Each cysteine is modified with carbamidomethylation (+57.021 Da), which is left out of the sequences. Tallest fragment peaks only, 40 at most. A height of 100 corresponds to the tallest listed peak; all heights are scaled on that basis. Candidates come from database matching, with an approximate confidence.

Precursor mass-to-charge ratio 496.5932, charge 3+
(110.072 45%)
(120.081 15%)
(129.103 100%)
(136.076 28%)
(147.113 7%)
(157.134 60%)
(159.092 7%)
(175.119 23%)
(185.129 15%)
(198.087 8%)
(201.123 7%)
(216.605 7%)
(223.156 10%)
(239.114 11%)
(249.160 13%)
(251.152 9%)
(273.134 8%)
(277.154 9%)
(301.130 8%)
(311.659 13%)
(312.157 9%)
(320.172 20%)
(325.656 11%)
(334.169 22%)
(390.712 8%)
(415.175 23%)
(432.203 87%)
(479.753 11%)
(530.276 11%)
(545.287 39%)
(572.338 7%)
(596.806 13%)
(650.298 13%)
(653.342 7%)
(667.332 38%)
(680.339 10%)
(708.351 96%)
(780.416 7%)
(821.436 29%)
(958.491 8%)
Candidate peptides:
1. KNWTHIYIPCR, secure
Modifications: only the fixed ones; Chemical formula: C68H102N20O16S; Theoretical neutral mass: 1486.7503 Da; Precursor error: +5.0 ppm; Explained intensity: 66%; Bond coverage: 7 of 10; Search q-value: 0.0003; Taxon: Verticillium dahliae; Order taken from the database: N2-T4, P9-C10
Fragment matches: y1 175.119 | y3 432.203 | y3^2 216.605 | y4 545.287 | y5 708.351 | y6 821.436 | y7 958.491 | y7^2 479.753 | y10^2 680.339 | b4 530.276 | b5 667.332 | b5^2 334.169 | b6 780.416 | b6^2 390.712 | y3-NH3 415.175 | b5-NH3^2 325.656 | int HI-CO 223.156 | int TH 239.114 | int IY-CO 249.160 | int HI 251.152 | int NW-CO 273.134 | int IY 277.154 | int NW 301.130 | Imm-H 110.072 | Imm-Y 136.076 | Imm-W 159.092

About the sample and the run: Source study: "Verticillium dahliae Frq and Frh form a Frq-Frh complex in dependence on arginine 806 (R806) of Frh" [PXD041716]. This one is from Verticillium dahliae JR2. Conditions of this sample: strain: JR2; material: mycelium; medium: simulated xylem medium (liquid); time: 2 days. The peptides result from digestion with trypsin. Instrument: Q Exactive HF (fragmentation by HCD).